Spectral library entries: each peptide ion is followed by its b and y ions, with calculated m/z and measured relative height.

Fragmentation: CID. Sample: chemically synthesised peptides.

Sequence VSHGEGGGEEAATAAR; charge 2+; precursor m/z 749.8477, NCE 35
1324.576 / 2 b15
1312.588 / 1 y14
1253.539 / 1 b14
1182.502 / 1 b13
1175.529 / 31 y13
1118.507 / 11 y12
1081.454 / 4 b12
1010.417 / 3 b11
989.465 / 27 y11
939.380 / 4 b10
932.443 / 8 y10
875.422 / 6 y9
818.400 / 3 y8
810.338 / 3 b9
700.313 / 17 y15++
689.358 / 6 y7
681.295 / 2 b8
656.797 / 100 y14++
627.273 / 1 b14++
624.274 / 4 b7
591.755 / 1 b13++
588.268 / 1 y13++
567.252 / 3 b6
560.315 / 6 y6
541.231 / 1 b12++
510.231 / 8 b5
505.712 / 1 b11++
495.236 / 1 y11++
489.278 / 3 y5
438.215 / 1 y9++
418.241 / 3 y4
381.188 / 2 b4
341.151 / 1 b8++
324.167 / 5 b3
317.193 / 2 y3
246.156 / 1 y2

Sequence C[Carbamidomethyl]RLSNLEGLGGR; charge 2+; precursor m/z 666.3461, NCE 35
1171.654 / 1 y11
1157.573 / 19 b11
1100.552 / 9 b10
1043.530 / 28 b9
1015.553 / 62 y10
930.446 / 21 b8
902.469 / 46 y9
873.425 / 100 b7
815.437 / 20 y8
744.382 / 33 b6
701.394 / 17 y7
631.298 / 24 b5
588.310 / 34 y6
586.331 / 14 y11++
579.290 / 20 b11++
550.779 / 5 b10++
522.269 / 6 b9++
517.255 / 10 b4
508.280 / 12 y10++
465.727 / 4 b8++
459.267 / 97 y5
451.738 / 3 y9++
437.216 / 5 b7++
430.223 / 6 b3
408.222 / 3 y8++
402.246 / 6 y4
372.695 / 3 b6++
351.201 / 2 y7++
317.139 / 13 b2
289.162 / 9 y3
232.140 / 2 y2

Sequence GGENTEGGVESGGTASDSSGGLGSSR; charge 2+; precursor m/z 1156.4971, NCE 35
1963.811 / 3 b23
1954.858 / 2 y22
1906.790 / 12 b22
1853.811 / 12 y21
1793.706 / 2 b21
1736.684 / 3 b20
1724.768 / 61 y20
1679.663 / 6 b19
1667.747 / 19 y19
1610.725 / 13 y18
1592.631 / 8 b18
1511.657 / 91 y17
1505.599 / 29 b17
1390.572 / 7 b16
1382.614 / 100 y16
1303.540 / 15 b15
1295.582 / 71 y15
1238.561 / 31 y14
1232.503 / 7 b14
1181.539 / 20 y13
1131.455 / 5 b13
1127.986 / 1 y25++
1099.476 / 4 y24++
1080.492 / 43 y12
1074.433 / 6 b12
1034.954 / 12 y23++
1017.412 / 16 b11
1009.454 / 75 y11
977.933 / 11 y22++
930.380 / 14 b10
927.409 / 3 y21++
922.422 / 35 y10
862.888 / 2 y20++
807.396 / 66 y9
805.866 / 1 y18++
801.337 / 9 b9
756.332 / 3 y17++
720.363 / 21 y8
702.269 / 2 b8
691.811 / 1 y16++
648.295 / 1 y15++
645.247 / 1 b7
633.331 / 24 y7
619.784 / 1 y14++
591.273 / 1 y13++
588.226 / 4 b6
576.310 / 11 y6
519.289 / 4 y5
459.183 / 3 b5
406.204 / 17 y4
358.136 / 1 b4
349.183 / 2 y3

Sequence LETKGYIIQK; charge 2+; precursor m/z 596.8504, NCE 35
1079.609 / 1 y9
1046.588 / 11 b9
950.567 / 22 y8
918.529 / 16 b8
849.519 / 9 y7
805.445 / 11 b7
721.424 / 58 y6
692.361 / 3 b6
664.403 / 5 y5
540.308 / 8 y9++
529.298 / 2 b5
523.798 / 1 b9++
501.340 / 5 y4
475.787 / 100 y8++
472.277 / 2 b4
459.768 / 1 b8++
425.263 / 2 y7++
403.226 / 1 b7++
388.255 / 6 y3
361.216 / 1 y6++
344.182 / 4 b3
275.171 / 4 y2
243.134 / 6 b2

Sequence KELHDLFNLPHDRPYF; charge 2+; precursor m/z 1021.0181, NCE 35
997.510 / 12 b8
956.971 / 16 y15++
938.479 / 24 b15++
931.442 / 100 y7
892.449 / 26 y14++
883.467 / 13 b7
835.907 / 10 y13++
834.389 / 6 y6
808.421 / 14 b13++
767.378 / 7 y12++
736.399 / 9 b6
730.370 / 3 b12++
697.330 / 9 y5
653.322 / 1 y10++
623.315 / 17 b5
604.327 / 1 b10++
582.303 / 35 y4
508.288 / 8 b4
499.259 / 1 b8++
426.202 / 3 y3
371.229 / 2 b3
329.150 / 1 y2

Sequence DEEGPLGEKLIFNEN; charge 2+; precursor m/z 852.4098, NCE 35
1571.759 / 1 b14
1459.743 / 1 y13
1442.716 / 13 b13
1330.700 / 9 y12
1328.673 / 41 b12
1273.679 / 4 y11
1181.605 / 100 b11
1176.626 / 1 y10
1068.521 / 24 b10
1063.542 / 21 y9
1006.520 / 6 y8
955.437 / 9 b9
877.478 / 12 y7
827.342 / 14 b8
794.896 / 3 y14++
786.383 / 79 b14++
749.383 / 5 y6
730.375 / 12 y13++
721.862 / 13 b13++
698.299 / 4 b7
665.854 / 9 y12++
664.840 / 4 b12++
641.278 / 8 b6
637.343 / 7 y11++
636.299 / 11 y5
591.306 / 2 b11++
532.275 / 1 y9++
528.194 / 1 b5
523.215 / 33 y4
478.222 / 1 b9++
439.243 / 1 y7++
431.141 / 1 b4
376.146 / 11 y3
374.119 / 5 b3
262.103 / 6 y2
245.077 / 2 b2

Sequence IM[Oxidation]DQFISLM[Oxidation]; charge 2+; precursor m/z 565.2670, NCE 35
964.481 / 81 b8
869.407 / 8 y7
764.365 / 100 b6
754.380 / 3 y6
651.281 / 23 b5
626.322 / 29 y5
504.212 / 11 b4
366.169 / 4 y3
279.137 / 8 y2
261.127 / 11 b2
166.053 / 80 y1

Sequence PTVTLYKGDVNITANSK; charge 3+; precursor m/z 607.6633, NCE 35
1587.838 / 1 b15
1309.675 / 1 y12
1301.710 / 1 b12
1188.626 / 2 b11
1146.611 / 1 y11
1074.583 / 2 b10
1018.516 / 8 y10
975.515 / 1 b9
961.495 / 1 y9
862.465 / 36 y16++
860.488 / 1 b8
846.468 / 4 y8
837.938 / 1 b16++
811.941 / 100 y15++
803.466 / 7 b7
794.422 / 1 b15++
762.407 / 81 y14++
747.400 / 11 y7
711.883 / 24 y13++
701.882 / 1 b13++
675.371 / 7 b6
655.341 / 31 y12++
651.359 / 5 b12++
633.357 / 9 y6
573.809 / 8 y11++
537.795 / 1 b10++
520.273 / 25 y5
512.308 / 4 b5
509.762 / 1 y10++
488.261 / 3 b9++
423.738 / 1 y8++
419.225 / 5 y4
402.237 / 1 b7++
399.224 / 3 b4
374.203 / 1 y7++
348.188 / 2 y3
317.182 / 1 y6++
298.176 / 3 b3
234.145 / 1 y2
210.116 / 1 y4++
199.108 / 6 b2

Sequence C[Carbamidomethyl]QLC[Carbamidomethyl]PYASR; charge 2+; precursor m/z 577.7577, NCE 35
994.477 / 1 y8
980.396 / 3 b8
893.364 / 7 b7
866.419 / 72 y7
822.327 / 5 b6
753.335 / 76 y6
659.264 / 1 b5
593.304 / 100 y5
562.211 / 35 b4
497.742 / 2 y8++
496.251 / 3 y4
433.713 / 2 y7++
402.181 / 42 b3
377.171 / 2 y6++
333.188 / 8 y3
297.156 / 1 y5++
289.096 / 30 b2
262.151 / 9 y2
248.629 / 1 y4++
175.119 / 2 y1

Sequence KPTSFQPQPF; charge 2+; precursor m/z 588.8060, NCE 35
1048.510 / 1 y9
1011.526 / 1 b9
951.457 / 3 y8
914.473 / 100 b8
850.409 / 1 y7
786.414 / 3 b7
763.377 / 1 y6
689.362 / 38 b6
616.309 / 3 y5
561.303 / 8 b5
506.267 / 7 b9++
488.250 / 22 y4
457.740 / 5 b8++
414.235 / 1 b4
393.711 / 1 b7++
391.198 / 1 y3
345.184 / 1 b6++
327.203 / 1 b3
281.155 / 1 b5++
263.139 / 60 y2
226.155 / 7 b2
166.086 / 1 y1

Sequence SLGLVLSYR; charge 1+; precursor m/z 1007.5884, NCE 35
920.556 / 18 y8
833.477 / 20 b8
807.472 / 77 y7
750.451 / 26 y6
670.413 / 22 b7
637.367 / 34 y5
583.381 / 45 b6
538.298 / 100 y4
470.297 / 95 b5
425.214 / 87 y3
371.229 / 52 b4
338.182 / 51 y2

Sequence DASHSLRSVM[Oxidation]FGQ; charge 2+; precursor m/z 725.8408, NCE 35
1304.605 / 14 b12
1264.610 / 1 y11
1247.584 / 5 b11
1177.578 / 2 y10
1100.515 / 35 b10
1040.519 / 31 y9
953.487 / 53 y8
953.480 / 53 b9
854.411 / 6 b8
840.403 / 20 y7
767.379 / 16 b7
668.327 / 23 y12++
652.806 / 100 b12++
632.809 / 18 y11++
624.296 / 54 b11++
611.278 / 8 b6
597.270 / 3 y5
589.293 / 29 y10++
550.761 / 59 b10++
498.202 / 21 y4
498.194 / 21 b5
477.247 / 2 y8++
477.244 / 2 b9++
427.709 / 1 b8++
411.162 / 9 b4
384.193 / 1 b7++
351.166 / 13 y3
306.143 / 1 b6++
274.103 / 1 b3
204.098 / 1 y2

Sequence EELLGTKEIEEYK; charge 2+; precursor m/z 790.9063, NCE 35
1451.763 / 7 y12
1434.700 / 13 b12
1322.720 / 5 y11
1271.637 / 35 b11
1209.636 / 26 y10
1142.594 / 12 b10
1096.552 / 73 y9
1039.531 / 26 y8
1013.551 / 17 b9
938.483 / 19 y7
900.467 / 9 b8
810.388 / 17 y6
771.425 / 14 b7
726.385 / 100 y12++
717.854 / 31 b12++
681.345 / 19 y5
661.864 / 77 y11++
643.330 / 17 b6
636.322 / 12 b11++
605.322 / 15 y10++
568.261 / 15 y4
548.780 / 9 y9++
542.282 / 4 b5
520.269 / 8 y8++
507.279 / 4 b9++
485.261 / 7 b4
469.745 / 5 y7++
439.219 / 16 y3
386.216 / 3 b7++
372.177 / 16 b3
310.176 / 27 y2
259.092 / 6 b2

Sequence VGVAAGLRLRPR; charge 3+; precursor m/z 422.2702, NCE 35
837.531 / 1 b9
724.446 / 1 b8
697.458 / 1 y5
583.367 / 100 y11++
568.345 / 1 b7
554.857 / 34 y10++
541.357 / 1 y4
505.323 / 32 y9++
497.319 / 3 b10++
469.804 / 16 y8++
455.261 / 1 b6
434.285 / 5 y7++
428.273 / 1 y3
405.775 / 1 y6++
398.240 / 1 b5
362.727 / 1 b8++
349.233 / 1 y5++
327.203 / 1 b4
272.172 / 1 y2
271.182 / 1 y4++
256.166 / 3 b3
214.640 / 1 y3++
175.119 / 1 y1
157.097 / 3 b2